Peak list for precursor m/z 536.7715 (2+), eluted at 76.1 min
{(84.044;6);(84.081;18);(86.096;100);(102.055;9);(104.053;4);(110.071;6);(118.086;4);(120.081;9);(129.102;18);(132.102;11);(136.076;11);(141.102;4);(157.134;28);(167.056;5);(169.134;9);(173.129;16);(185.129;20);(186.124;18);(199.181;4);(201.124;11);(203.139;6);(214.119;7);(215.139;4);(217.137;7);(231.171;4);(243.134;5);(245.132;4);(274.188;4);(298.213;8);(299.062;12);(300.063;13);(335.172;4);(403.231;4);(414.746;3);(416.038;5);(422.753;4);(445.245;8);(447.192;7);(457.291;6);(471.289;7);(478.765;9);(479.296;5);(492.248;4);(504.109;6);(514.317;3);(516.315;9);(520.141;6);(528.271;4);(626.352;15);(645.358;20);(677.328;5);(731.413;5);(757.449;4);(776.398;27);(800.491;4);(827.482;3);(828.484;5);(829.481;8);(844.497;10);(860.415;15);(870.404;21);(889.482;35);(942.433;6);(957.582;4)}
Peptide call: SLMDPPGTALA
Posterior probability: 90%
Chemical formula: C46H77N11O16S
Precursor error: +1.3 ppm
Backbone bonds with an ion: 3 of 10
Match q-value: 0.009
From protein: Mediator of RNA polymerase II transcription subunit 24 (MED24, O75448)
Position in protein: 800-810
Precursor neutral mass: 1071.528 Da
Fragment ions:
86.096 → immonium L/I
104.053 → immonium M
173.129 → a2
185.129 → y2-H2O
201.124 → b2
203.139 → y2
447.192 → b4
626.352 → y7
870.404 → b9

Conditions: This sample is of Homo sapiens origin. Sample conditions: run type: fraction series; strain: SK-N-MC expressing HLA-A*02:01; material: cells; health: Ewing sarcoma; treatment: interferon gamma; dose: 100 IU/mL; time: 24 h; extract: HLA class I peptides (bb7.2 immunoprecipitation); fraction: 9. Which protease was used? None; the peptides were measured undigested. Measured on Orbitrap Fusion (HCD).